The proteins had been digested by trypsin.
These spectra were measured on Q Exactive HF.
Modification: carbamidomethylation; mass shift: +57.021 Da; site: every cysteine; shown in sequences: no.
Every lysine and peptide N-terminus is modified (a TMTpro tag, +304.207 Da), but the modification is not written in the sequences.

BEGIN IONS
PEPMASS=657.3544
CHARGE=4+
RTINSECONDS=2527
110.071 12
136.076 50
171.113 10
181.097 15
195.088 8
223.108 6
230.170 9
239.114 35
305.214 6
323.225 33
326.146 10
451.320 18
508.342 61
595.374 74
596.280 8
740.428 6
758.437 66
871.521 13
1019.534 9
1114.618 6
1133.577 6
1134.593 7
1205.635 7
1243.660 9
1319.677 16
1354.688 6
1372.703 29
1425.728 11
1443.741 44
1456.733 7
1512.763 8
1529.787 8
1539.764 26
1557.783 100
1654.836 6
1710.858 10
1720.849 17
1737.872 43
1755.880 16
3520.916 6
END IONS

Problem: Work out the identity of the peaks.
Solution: 451.320 [y1 +K], 508.342 [y2 +G], 595.374 [y3 +S], 758.437 [y4 +Y], 871.521 [y5 +I], 1114.618 [b8], 1243.660 [b9 +E], 1372.703 [b10 +E], 1443.741 [b11 +A], 1557.783 [b12 +N], 1654.836 [b13 +P], 1755.880 [b14 +T], 740.428 [y4-18], 1354.688 [b10-18], 1425.728 [b11-18], 1539.764 [b12-18], 1737.872 [b14-18], 1529.787 [a12], 171.113 [int(GI)], 110.071 [Imm-H], 136.076 [Imm-Y], 305.214 [whole tag]

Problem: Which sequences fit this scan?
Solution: THSVNGITEEANPTIYSGK (prob. 99%)